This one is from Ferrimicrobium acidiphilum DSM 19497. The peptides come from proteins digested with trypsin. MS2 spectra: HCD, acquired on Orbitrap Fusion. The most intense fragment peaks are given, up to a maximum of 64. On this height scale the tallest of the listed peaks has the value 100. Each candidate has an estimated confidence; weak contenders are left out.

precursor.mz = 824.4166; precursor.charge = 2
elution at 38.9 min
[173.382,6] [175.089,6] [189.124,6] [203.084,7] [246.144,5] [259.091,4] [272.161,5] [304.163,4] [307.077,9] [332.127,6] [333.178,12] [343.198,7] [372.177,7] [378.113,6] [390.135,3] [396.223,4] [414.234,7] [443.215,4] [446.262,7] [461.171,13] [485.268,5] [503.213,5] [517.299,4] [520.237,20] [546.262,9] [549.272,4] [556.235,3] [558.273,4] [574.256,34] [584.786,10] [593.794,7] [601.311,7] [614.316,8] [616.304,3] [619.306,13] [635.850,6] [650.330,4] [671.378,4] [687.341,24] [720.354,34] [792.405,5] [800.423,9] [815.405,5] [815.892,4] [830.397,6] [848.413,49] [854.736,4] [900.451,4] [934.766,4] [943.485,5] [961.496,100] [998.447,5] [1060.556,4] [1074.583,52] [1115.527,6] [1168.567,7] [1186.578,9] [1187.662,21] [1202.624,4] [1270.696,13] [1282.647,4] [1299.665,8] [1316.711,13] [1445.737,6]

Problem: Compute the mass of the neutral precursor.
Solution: 1646.819 Da, where the mass equals 2 times (m/z − 1.00728).

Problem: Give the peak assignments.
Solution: y2 304.163, y4 520.237, y5 619.306, y6 720.354, y7 848.413, y8 961.496, y9 1074.583, y10 1187.662, y11 1316.711, y12 1445.737, b2 203.084, b3 332.127, b4 461.171, b5 574.256, b6 687.341, b7 800.423, y4-NH3 503.213, y7-H2O 830.397, y8-H2O 943.485, a2 175.089, a5 546.262, parent-H2O++ 815.405, int(EQ(+0.98)) 259.091, int(LQT) 343.198, int(EQ(+0.98)L) 372.177, int(MEQ(+0.98)) 390.135

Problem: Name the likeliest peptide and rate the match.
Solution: AMEQ(+0.98)LILQTVSEER (99%)

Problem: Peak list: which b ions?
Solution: b2, b3, b4, b5, b6 and b7.

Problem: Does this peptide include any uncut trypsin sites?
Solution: None were missed.

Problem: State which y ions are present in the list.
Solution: y2, y4, y5, y6, y7, y8, y9, y10, y11 and y12.

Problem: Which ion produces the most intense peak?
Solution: Identity of m/z 961.496: y8 - the last 8 residues (LQTVSEER), charge 1+.